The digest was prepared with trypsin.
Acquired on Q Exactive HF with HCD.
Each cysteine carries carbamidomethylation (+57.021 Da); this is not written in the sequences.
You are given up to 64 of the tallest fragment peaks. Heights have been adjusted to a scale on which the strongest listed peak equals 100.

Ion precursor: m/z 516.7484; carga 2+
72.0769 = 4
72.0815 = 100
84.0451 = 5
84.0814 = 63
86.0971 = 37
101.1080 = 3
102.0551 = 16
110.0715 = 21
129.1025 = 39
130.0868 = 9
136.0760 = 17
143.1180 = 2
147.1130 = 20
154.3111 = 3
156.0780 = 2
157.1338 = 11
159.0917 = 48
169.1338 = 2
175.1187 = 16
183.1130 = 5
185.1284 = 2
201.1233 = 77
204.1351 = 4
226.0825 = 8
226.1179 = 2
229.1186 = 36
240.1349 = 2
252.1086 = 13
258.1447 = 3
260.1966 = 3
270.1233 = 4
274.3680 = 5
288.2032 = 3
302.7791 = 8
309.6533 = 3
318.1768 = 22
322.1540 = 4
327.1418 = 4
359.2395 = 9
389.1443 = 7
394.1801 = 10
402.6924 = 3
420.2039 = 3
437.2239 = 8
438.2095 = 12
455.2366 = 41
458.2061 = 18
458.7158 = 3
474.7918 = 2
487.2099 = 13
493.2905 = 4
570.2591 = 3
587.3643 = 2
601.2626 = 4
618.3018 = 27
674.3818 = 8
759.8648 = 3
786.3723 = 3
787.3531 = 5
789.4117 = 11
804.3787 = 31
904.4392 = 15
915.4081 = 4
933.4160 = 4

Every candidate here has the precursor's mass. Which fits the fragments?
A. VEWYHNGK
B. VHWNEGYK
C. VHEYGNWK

Candidate A. Ion matches (b and y): 10 for A, 2 for B and 2 for C.

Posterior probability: 0.99
Explained peaks:
| m/z | ion |
|---|---|
| 72.0815 | imm(V) |
| 84.0451 | imm(E-H2O) |
| 84.0814 | imm(K-NH3) |
| 101.1080 | imm(K) |
| 102.0551 | imm(E) |
| 110.0715 | imm(H) |
| 129.1025 | y_1-H2O |
| 130.0868 | y_1-NH3 |
| 136.0760 | imm(Y) |
| 147.1130 | y_1 |
| 159.0917 | imm(W) |
| 201.1233 | a_2 |
| 204.1351 | y_2 |
| 229.1186 | b_2 |
| 252.1086 | internal HN |
| 309.6533 | y_5++ |
| 318.1768 | y_3 |
| 394.1801 | y_6-NH3++ |
| 402.6924 | y_6++ |
| 437.2239 | y_4-H2O |
| 438.2095 | y_4-NH3 |
| 455.2366 | y_4 |
| 458.2061 | y_7-H2O++ |
| 487.2099 | internal WYH |
| 618.3018 | y_5 |
| 787.3531 | y_6-NH3 |
| 804.3787 | y_6 |
| 915.4081 | y_7-H2O |
| 933.4160 | y_7 |